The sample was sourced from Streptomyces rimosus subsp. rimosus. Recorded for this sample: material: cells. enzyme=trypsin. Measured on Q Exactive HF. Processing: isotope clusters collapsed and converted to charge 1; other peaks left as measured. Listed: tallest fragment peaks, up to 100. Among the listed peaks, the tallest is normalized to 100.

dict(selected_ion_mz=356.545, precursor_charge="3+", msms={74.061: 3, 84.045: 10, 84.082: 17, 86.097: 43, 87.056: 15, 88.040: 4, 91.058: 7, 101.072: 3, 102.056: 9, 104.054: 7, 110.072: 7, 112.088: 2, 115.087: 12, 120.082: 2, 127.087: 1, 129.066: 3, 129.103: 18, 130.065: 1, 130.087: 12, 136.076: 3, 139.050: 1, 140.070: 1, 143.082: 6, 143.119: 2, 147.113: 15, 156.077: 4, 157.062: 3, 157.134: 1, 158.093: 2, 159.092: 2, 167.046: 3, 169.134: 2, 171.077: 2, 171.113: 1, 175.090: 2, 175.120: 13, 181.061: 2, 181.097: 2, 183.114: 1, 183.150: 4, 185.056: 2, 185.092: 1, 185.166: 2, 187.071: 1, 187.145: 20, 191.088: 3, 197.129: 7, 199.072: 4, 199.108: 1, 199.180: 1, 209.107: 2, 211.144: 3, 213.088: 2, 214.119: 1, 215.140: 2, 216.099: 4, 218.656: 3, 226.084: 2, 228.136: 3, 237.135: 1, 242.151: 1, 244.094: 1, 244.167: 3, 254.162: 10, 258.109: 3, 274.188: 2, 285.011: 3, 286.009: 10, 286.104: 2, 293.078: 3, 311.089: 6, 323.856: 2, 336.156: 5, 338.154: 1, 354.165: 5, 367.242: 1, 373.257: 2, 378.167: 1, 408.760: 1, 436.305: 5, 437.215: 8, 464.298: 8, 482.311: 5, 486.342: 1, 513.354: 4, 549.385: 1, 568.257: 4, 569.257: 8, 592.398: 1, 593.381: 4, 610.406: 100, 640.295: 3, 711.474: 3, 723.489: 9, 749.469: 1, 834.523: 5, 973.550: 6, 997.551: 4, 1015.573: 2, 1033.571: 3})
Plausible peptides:
* NETIPRPIK, 0.98
Chemical formula: C47H82N14O14
Theoretical neutral mass: 1066.6135 Da
Share of listed intensity explained: 49%
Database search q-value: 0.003
Source protein: DNA-directed RNA polymerase subunit beta' (rpoC, A0ABY3Z3N9)
Protein positions: 824-832
Neutral mass: 1066.613 Da
Matched peaks: y1²⁺ 74.061, immonium E-H2O 84.045, immonium K-NH3 84.082, immonium L/I 86.097, a1 87.056, immonium E 102.056, immonium R-NH3 112.088, y1-H2O 129.103, y1-NH3 130.087, y1 147.113, a2 216.099, b2-H2O 226.084, b2 244.094, internal IPRP 464.298, y4 513.354, y5-NH3 593.381, y5 610.406, y6 723.489